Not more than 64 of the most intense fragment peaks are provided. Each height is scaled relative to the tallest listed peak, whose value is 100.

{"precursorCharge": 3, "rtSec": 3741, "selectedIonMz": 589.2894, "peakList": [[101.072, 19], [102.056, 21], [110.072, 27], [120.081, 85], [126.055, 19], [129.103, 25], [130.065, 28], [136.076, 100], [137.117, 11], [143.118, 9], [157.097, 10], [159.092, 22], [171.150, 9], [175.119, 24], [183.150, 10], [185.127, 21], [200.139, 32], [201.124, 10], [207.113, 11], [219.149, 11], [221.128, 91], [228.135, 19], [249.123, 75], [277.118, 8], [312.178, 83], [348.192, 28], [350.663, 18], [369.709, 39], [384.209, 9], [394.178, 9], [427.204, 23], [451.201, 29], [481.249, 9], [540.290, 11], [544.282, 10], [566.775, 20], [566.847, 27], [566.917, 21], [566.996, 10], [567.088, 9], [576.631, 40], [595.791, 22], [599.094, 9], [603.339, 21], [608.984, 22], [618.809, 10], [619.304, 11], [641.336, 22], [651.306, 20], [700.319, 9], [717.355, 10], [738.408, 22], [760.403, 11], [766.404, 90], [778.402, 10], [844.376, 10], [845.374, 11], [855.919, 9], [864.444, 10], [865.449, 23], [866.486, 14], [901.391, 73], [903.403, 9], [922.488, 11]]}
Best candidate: FRLWYVGGSC[Carbamidomethyl]LDHR - 99%
Molecular formula: C80H116N24O20S
Calculated monoisotopic mass: 1764.8518 Da
Error: -3.1 ppm
Bond coverage: 10 of 13
Protein: TBC1 domain family member 4 (TBC1D4, O60343)
Protein's organism: Homo sapiens
Observed mass: 1764.846 Da
Peak identities: 110.07 imm H, 120.08 imm F, 129.10 internal VG-CO, 136.08 imm Y, 157.10 internal VG, 159.09 imm W, 175.12 y1, 312.18 y2, 350.66 y5²⁺, 394.18 y6²⁺, 427.20 y3, 451.20 y8²⁺, 481.25 b8-H2O²⁺, 540.29 y4, 603.34 b4, 700.32 y5, 738.41 a5, 766.40 b5, 844.38 y7, 845.37 y7+i, 901.39 y8, 922.49 b7

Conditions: The sample originates from Homo sapiens. Experimental condition: strain: Jurkat; extract: K-GG peptide immunoprecipitation; method: SILAC triple labelling (light/medium/heavy), basic reversed-phase fractionation; fraction: basic reversed-phase fraction 1. The proteins had been digested by trypsin. Precursor fragmentation: HCD.